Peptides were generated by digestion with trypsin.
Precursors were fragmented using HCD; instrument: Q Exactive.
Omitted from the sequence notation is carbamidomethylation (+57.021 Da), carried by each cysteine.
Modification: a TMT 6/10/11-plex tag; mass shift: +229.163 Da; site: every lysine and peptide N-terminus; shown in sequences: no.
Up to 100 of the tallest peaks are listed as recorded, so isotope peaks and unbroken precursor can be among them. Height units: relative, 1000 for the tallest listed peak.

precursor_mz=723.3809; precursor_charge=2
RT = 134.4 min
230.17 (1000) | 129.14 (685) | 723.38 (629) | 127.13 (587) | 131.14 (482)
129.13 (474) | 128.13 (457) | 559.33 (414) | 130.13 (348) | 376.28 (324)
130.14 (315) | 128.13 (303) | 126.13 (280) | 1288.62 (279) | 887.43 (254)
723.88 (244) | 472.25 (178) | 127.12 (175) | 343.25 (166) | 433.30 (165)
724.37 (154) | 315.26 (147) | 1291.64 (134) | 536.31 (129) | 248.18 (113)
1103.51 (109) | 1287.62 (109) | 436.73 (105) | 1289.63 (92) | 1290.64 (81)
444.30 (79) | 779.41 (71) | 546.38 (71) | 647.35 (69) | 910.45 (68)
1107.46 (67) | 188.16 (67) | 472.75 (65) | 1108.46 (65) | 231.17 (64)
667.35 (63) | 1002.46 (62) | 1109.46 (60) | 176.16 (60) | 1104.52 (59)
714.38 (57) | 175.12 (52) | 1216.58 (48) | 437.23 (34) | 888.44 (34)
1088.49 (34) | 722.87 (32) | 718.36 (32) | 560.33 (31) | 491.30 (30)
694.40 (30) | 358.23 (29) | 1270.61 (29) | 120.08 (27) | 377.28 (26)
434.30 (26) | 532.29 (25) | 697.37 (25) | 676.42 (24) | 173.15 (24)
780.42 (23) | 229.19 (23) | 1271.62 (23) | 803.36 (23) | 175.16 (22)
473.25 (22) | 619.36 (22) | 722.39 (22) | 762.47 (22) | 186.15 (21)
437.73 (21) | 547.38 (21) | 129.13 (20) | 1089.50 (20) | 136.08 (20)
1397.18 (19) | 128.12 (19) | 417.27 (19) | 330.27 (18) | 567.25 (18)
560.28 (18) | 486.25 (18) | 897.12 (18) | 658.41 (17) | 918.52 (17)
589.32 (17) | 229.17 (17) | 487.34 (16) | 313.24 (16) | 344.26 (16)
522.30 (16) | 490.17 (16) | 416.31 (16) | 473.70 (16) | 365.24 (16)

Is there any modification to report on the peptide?
No, none.

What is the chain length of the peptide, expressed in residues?
The peptide has 8 residues.

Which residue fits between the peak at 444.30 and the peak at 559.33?
It works out to 115.03, which fits aspartate (D) (residue mass 115.03).

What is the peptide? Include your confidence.
- LTDYGMCK: highly likely

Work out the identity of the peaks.
230.17 -> whole tag | 129.14 -> reporter ion | 723.38 -> precursor++ | 127.13 -> reporter ion | 131.14 -> reporter ion | 129.13 -> reporter ion | 128.13 -> reporter ion | 559.33 -> b3 | 130.13 -> reporter ion | 376.28 -> y1 | 130.14 -> reporter ion | 128.13 -> reporter ion | 126.13 -> reporter ion | 887.43 -> y5 | 723.88 -> precursor++ M+1 | 127.12 -> reporter ion | 343.25 -> b1 | 315.26 -> a1 | 536.31 -> y2 | 1103.51 -> y7 | 444.30 -> b2 | 779.41 -> b5 | 910.45 -> b6 | 231.17 -> whole tag M+1 | 667.35 -> y3 | 1002.46 -> y6 | 1104.52 -> y7 M+1 | 714.38 -> precursor-H2O++ | 888.44 -> y5 M+1 | 560.33 -> b3 M+1 | 377.28 -> y1 M+1 | 780.42 -> b5 M+1 | 129.13 -> reporter ion | 136.08 -> Y immonium | 128.12 -> reporter ion | 344.26 -> b1 M+1 | 416.31 -> a2

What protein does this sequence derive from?
Protein kinase C iota type (PRKCI, P41743), residues 394 to 401 (other genes whose proteins hold it: 1).

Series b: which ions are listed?
b1, b2, b3, b5 and b6.